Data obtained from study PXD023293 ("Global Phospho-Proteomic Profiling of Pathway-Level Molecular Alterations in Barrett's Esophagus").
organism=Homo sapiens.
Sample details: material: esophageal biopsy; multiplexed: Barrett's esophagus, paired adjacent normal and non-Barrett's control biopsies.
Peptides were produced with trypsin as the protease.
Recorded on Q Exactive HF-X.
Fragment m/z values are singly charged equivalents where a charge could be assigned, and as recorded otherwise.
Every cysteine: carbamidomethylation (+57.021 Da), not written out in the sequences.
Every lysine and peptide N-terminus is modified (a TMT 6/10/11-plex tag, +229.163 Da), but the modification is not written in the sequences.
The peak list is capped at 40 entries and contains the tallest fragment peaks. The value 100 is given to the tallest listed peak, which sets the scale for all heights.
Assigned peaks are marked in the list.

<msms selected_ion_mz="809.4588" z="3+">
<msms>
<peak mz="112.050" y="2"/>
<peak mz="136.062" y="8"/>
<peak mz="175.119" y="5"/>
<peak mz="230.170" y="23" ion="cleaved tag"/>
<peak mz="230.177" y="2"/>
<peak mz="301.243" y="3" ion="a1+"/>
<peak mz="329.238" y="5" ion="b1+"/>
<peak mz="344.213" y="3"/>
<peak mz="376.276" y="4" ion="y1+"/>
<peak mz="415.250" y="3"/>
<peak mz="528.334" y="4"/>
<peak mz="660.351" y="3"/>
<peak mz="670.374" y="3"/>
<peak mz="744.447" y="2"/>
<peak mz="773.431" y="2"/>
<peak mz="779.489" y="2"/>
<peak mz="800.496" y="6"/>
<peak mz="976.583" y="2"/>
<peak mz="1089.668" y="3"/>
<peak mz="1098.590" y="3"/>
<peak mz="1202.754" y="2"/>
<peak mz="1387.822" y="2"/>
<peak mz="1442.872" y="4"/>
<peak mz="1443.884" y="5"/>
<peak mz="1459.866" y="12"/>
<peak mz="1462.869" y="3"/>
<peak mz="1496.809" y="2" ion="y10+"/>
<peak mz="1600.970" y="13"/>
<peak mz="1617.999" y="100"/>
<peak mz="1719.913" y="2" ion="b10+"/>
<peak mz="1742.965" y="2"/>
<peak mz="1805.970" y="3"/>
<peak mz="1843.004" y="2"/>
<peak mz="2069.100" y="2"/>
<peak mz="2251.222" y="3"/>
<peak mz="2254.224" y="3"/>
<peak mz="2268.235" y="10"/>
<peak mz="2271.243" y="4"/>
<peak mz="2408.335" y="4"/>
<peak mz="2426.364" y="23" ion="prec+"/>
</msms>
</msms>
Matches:
* VKEDRFENNELFAK	90%
Modifications: only the fixed ones
Elemental formula: C101[13C]12H179N24[15N]3O31
Theoretical neutral mass: 2425.3574 Da
Mass error: -1.2 ppm
Backbone bonds with an ion: 4 of 13
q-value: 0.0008
Protein's organism: Homo sapiens
Precursor neutral mass: 2425.355 Da
Order not fixed by the main ion series: K2-D4, R5-E10, L11-A13